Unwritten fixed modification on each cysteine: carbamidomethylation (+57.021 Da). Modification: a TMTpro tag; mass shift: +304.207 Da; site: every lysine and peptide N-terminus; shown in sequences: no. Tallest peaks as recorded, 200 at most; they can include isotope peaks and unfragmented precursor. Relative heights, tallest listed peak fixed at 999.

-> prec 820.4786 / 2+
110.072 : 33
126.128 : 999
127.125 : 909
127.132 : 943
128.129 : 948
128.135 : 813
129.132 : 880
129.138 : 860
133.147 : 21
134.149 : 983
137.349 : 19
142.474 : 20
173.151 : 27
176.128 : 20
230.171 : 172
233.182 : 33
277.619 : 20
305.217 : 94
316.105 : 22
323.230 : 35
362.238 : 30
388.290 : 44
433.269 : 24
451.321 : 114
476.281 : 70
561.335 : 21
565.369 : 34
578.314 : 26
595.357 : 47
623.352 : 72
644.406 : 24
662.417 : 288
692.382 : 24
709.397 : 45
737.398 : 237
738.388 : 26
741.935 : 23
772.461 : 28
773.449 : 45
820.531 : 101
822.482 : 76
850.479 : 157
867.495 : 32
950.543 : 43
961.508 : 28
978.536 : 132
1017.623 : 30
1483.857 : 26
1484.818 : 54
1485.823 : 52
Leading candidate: GNFNIQPNK
Probability: 99%
Other contenders: -
Modified residues: only the fixed ones
Molecular formula: C61[13C]14H120N16[15N]4O20
Precursor error: +5.3 ppm
Matched intensity: 91%
Cleavages seen: 8 of 8
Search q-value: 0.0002
From protein: NADH-cytochrome b5 reductase 1 (Cyb5r1, Q9DB73)
Observed mass: 1638.943 Da
Stretches of unproven order: none
Ions assigned: 126.128 reporter ion, 127.125 reporter ion, 127.132 reporter ion, 128.129 reporter ion, 128.135 reporter ion, 129.132 reporter ion, 129.138 reporter ion, 133.147 reporter ion, 134.149 reporter ion, 305.217 whole tag, 362.238 b1, 451.321 y1, 476.281 b2, 565.369 y2, 595.357 a3, 623.352 b3, 644.406 y3-H2O, 662.417 y3, 709.397 a4, 737.398 b4, 773.449 y4-NH3, 822.482 a5, 850.479 b5, 950.543 a6, 961.508 b6-NH3, 978.536 b6

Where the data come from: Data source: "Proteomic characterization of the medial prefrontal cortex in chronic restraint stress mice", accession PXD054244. The material is from Mus musculus. The sample: material: medial prefrontal cortex. Digestion protease: trypsin. Spectra from Orbitrap Fusion Lumos.